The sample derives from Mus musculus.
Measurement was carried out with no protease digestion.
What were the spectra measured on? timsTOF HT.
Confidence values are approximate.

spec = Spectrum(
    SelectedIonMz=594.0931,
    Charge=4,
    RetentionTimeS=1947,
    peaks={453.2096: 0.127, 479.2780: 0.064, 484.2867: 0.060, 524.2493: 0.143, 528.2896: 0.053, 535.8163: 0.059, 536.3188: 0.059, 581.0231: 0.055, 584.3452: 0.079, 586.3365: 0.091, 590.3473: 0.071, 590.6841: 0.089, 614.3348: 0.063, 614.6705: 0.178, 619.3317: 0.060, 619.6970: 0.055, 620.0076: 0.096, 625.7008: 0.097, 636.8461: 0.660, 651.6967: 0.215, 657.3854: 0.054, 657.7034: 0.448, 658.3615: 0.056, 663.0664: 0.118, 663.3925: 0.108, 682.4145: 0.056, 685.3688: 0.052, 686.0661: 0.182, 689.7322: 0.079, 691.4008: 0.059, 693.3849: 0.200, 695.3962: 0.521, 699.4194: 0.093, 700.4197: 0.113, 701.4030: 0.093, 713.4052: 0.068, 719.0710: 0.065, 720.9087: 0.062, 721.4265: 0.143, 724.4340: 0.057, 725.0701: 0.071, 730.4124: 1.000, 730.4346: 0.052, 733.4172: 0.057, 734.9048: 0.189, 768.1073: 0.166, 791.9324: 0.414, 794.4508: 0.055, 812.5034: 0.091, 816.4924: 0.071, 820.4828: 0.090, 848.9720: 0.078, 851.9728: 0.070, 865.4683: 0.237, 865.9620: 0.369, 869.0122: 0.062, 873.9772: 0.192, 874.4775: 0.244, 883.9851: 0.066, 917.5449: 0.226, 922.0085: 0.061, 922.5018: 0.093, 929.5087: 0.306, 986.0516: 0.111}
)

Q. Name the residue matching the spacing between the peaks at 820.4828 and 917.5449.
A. For a gap of 97.0621, the match is proline (P), with residue mass 97.0528.

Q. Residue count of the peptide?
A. Residues: 21.

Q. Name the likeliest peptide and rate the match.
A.
  ALSDLHAHKLRVDPVNFKLLS (confidence 99%)

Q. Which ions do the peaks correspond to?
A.
mz,ion
730.4124,y19+++
917.5449,y8+
768.1073,y20+++
721.4265,y6+
453.2096,internal SDLH
663.0664,y17+++
699.4194,internal PVNFKL
701.4030,y18+++
586.3365,internal PVNFK
820.4828,y7+
590.3473,y5-NH3+
883.9851,b16++
719.0710,b19+++
869.0122,y15++
484.2867,internal LRVD

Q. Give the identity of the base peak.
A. m/z: 730.4124 | Ion: y19+++ | Description: the last 19 residues (SDLHAHKLRVDPVNFKLLS), charge 3+

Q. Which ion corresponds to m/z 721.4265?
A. The ion y6+ accounts for m/z 721.4265: the last 6 residues (NFKLLS), charge 1+.

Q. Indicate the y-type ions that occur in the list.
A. y6, y7, y8, y15, y17, y18, y19 and y20.